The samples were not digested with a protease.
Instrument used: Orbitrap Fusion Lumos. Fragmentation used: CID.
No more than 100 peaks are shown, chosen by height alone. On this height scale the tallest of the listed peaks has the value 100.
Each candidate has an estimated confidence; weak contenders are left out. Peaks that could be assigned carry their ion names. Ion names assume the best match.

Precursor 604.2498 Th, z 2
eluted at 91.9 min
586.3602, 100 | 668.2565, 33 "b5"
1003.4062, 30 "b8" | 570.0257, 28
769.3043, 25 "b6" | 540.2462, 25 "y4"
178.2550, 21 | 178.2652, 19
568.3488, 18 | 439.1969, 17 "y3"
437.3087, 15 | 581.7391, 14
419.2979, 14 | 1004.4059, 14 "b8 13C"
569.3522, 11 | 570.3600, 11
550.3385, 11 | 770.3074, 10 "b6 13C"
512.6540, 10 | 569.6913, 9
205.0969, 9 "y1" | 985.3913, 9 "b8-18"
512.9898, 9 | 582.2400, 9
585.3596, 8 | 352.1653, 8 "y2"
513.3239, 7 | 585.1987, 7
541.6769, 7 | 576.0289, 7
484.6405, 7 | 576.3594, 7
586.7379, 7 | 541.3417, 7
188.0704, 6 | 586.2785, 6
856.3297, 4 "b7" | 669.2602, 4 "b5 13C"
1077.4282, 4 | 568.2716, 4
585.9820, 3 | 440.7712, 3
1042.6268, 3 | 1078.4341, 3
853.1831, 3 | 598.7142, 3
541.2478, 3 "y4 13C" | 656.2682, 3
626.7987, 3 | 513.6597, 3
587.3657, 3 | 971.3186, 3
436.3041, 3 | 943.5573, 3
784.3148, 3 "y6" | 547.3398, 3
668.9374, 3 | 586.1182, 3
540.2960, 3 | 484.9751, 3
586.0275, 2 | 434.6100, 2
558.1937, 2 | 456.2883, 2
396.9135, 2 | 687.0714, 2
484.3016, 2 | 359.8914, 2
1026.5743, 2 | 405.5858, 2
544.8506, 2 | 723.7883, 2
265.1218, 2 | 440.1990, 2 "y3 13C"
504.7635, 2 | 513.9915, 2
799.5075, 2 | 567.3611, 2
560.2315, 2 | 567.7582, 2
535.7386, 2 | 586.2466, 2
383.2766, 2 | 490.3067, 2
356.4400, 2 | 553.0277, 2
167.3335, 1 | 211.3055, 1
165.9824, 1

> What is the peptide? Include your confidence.
1) FEFDETSFW - confident

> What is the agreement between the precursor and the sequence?
Error in ppm: -1.6 (calculated m/z 604.2508).

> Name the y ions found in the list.
y1, y2, y3, y4 and y6.

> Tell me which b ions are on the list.
b5, b6, b7 and b8.

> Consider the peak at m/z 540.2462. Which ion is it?
The m/z 540.2462 peak is y4, meaning the last 4 residues (TSFW), charge 1+.